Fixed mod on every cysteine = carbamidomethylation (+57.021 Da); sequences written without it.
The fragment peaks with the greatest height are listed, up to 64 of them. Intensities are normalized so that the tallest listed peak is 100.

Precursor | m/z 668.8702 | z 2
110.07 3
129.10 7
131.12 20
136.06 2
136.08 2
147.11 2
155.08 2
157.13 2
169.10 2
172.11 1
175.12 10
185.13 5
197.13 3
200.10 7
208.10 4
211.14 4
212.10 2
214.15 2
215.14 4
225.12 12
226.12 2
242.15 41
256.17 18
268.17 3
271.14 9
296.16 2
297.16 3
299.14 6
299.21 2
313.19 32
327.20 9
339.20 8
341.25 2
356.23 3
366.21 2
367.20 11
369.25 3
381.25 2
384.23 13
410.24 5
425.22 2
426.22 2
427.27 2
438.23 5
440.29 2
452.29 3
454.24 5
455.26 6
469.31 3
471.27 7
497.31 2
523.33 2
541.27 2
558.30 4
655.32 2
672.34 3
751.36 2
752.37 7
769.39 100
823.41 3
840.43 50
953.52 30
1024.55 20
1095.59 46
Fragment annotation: {"y1 +R": 175.12, "y4 +PAQ": 471.27, "y5 +S": 558.30, "y6 +N": 672.34, "y7 +P": 769.39, "y8 +A": 840.43, "y9 +L": 953.52, "y10 +A": 1024.55, "y11 +A": 1095.59, "b2 +LQ": 242.15, "b3 +A": 313.19, "b4 +A": 384.23, "b5 +L": 497.31, "y4-17": 454.24, "y5-17": 541.27, "y6-17": 655.32, "y7-17": 752.37, "y8-17": 823.41, "b2-17": 225.12, "b3-17": 296.16, "b4-18": 366.21, "b4-17": 367.20, "a2": 214.15, "a4": 356.23, "a5": 469.31, "internal-AL-28": 157.13, "internal-AP": 169.10, "internal-QA-28": 172.11, "internal-AL": 185.13, "internal-QA": 200.10, "internal-PN": 212.10, "internal-AAL": 256.17, "internal-QAA": 271.14, "internal-PAQ": 297.16, "internal-PNS": 299.14, "internal-AALA": 327.20}
Interpretation: LQAALAPNSPAQR
Assignment confidence: secure
Runners-up: -
PTMs: none; Theoretical neutral mass: 1335.7259 Da; Error: -0.0 ppm; Share of listed intensity explained: 82%; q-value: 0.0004; Observed mass: 1335.726 Da

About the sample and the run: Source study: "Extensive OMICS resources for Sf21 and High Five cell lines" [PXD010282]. The study's record names Spodoptera frugiperda and Trichoplusia ni. The sample: strain: Sf21; material: cells; extract: tryptic peptides, high pH reversed-phase prefractionated; method: MaxQuant Andromeda peak list, HCD FTMS. The protein sample was treated with trypsin for digestion. Where isotope peaks gave a fragment's charge, it was converted to its singly charged m/z.